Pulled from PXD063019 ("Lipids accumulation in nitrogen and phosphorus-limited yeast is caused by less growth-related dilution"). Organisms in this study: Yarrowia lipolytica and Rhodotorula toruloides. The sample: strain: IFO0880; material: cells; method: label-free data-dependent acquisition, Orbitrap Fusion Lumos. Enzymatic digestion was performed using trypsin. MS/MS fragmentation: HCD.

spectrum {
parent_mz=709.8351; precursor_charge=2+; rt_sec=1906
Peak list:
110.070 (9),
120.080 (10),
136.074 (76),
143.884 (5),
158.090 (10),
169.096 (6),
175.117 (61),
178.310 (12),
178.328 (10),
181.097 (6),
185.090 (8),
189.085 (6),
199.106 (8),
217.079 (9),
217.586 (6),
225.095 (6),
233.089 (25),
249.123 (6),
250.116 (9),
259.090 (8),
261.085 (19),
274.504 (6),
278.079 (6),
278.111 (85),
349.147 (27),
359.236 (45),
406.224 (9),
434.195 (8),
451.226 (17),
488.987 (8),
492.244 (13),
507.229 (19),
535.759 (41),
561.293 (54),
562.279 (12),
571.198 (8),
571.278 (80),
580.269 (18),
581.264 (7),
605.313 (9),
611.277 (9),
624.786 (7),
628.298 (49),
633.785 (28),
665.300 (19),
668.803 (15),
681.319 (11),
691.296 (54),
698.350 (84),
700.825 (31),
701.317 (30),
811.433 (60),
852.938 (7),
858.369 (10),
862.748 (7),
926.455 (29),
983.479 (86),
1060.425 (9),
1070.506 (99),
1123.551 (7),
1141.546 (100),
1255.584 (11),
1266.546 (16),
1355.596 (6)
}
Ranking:
- YNASGDLHSDIAR: weak, 50%
- YNASGDLHSDLAR: weak, 50%
Fragment ions for the first candidate:
- 175.117: y(1)
- 359.236: y(3)
- 561.293: y(5)
- 698.350: y(6)
- 811.433: y(7)
- 406.224: y(7)^2
- 926.455: y(8)
- 983.479: y(9)
- 492.244: y(9)^2
- 1070.506: y(10)
- 535.759: y(10)^2
- 1141.546: y(11)
- 571.278: y(11)^2
- 1255.584: y(12)
- 628.298: y(12)^2
- 278.111: b(2)
- 349.147: b(3)
- 858.369: b(8)
- 1060.425: b(10)
- 158.090: y(1)-NH3
- 681.319: y(6)-NH3
- 261.085: b(2)-NH3
- 250.116: a(2)
- 700.825: p-H2O^2
- 701.317: p-NH3^2
- 225.095: internal HS
- 110.070: immonium H
- 136.074: immonium Y